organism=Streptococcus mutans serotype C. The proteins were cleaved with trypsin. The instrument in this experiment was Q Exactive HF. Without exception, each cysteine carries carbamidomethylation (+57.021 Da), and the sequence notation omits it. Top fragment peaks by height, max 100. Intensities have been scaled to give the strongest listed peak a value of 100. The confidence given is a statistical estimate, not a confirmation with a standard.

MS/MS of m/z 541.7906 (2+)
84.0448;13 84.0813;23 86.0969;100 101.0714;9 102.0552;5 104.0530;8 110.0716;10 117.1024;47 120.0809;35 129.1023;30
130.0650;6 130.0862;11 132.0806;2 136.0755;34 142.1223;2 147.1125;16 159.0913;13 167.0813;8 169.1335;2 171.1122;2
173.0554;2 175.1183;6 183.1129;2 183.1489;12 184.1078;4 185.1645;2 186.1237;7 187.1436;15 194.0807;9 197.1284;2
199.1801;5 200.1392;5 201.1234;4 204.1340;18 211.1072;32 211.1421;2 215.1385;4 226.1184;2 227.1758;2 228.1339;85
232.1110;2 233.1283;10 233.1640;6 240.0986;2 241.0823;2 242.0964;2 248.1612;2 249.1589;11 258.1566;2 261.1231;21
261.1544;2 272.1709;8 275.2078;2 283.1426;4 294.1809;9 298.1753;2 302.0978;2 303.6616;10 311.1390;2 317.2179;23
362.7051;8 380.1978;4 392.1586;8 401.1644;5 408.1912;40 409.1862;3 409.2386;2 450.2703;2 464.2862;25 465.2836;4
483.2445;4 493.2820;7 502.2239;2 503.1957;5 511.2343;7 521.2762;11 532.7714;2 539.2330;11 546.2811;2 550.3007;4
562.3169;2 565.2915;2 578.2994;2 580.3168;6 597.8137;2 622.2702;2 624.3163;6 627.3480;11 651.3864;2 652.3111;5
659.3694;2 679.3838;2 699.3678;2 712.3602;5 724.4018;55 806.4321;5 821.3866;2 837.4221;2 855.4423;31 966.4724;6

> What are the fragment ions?
  86.0969 imm. L/I
  228.1339 b2
  724.4018 y6
  408.1912 internal-PYF
  120.0809 imm. F
  136.0755 imm. Y
  211.1072 b2-NH3
  855.4423 y7
  129.1023 y1-H2O
  464.2862 y4
  84.0813 imm. K-NH3
  317.2179 y3
  261.1231 internal-PY
  204.1340 y2
  147.1125 y1
  84.0448 imm. Q-NH3
  521.2762 internal-PYFL
  627.3480 y5
  130.0862 y1-NH3
  539.2330 internal-MPYF
  233.1283 internal-PY-CO
  101.0714 imm. Q
  362.7051 y6^2
  104.0530 imm. M
  186.1237 y2-H2O
  966.4724 y8-NH3
  200.1392 a2
  283.1426 internal-YF-CO
  578.2994 internal-PYFLG
  311.1390 internal-YF
  171.1122 internal-LG

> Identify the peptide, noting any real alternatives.
VQMPYFLGK
Confidence: 99%

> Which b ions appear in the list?
b2.

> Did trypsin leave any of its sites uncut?
No.

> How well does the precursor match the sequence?
That is an error of +3.3 ppm, since the calculated m/z is 541.7888.